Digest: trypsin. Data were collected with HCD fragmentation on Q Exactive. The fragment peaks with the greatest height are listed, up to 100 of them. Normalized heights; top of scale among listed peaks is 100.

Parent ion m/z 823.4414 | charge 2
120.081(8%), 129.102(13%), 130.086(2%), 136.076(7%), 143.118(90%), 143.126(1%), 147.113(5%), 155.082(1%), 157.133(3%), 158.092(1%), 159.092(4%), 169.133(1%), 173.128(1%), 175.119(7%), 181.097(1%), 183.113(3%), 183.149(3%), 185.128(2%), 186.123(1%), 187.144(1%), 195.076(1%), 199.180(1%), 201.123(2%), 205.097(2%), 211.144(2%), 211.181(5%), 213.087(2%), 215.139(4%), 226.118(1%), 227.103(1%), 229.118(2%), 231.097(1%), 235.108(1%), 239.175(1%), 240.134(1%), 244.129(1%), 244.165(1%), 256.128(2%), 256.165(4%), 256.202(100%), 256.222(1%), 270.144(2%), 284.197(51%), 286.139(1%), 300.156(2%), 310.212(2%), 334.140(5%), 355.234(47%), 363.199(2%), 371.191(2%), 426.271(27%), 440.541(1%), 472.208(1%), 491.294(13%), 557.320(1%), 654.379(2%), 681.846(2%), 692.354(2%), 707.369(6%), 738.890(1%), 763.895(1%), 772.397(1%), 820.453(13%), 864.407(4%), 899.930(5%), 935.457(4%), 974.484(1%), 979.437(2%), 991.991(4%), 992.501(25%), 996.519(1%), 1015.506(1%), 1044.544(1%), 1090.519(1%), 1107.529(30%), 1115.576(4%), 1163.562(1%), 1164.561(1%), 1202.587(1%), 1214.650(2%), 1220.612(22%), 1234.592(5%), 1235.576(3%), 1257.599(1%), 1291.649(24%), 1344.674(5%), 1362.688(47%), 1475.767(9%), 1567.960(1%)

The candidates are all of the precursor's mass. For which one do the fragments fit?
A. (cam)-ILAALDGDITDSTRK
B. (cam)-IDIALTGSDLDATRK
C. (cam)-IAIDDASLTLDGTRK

A, sequence (cam)-ILAALDGDITDSTRK. Match counts for b and y ions: 15 for A, 3 for B and 4 for C.

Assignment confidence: 85%
Annotation:
  129.102 y1-18
  130.086 y1-17
  143.118 a1
  147.113 y1
  157.133 int LA-28
  185.128 int LA
  187.144 int IT-28
  201.123 int LD-28
  215.139 int IT
  229.118 int LD
  256.165 int LAA
  256.202 a2
  284.197 b2
  286.139 int LDG
  300.156 int ALD
  355.234 b3
  371.191 int AALD
  426.271 b4
  491.294 y4
  654.379 b6
  681.846 y13^2
  707.369 y6
  820.453 y7
  974.484 y9-18
  992.501 y9
  1107.529 y10
  1220.612 y11
  1291.649 y12
  1344.674 y13-18
  1362.688 y13
  1475.767 y14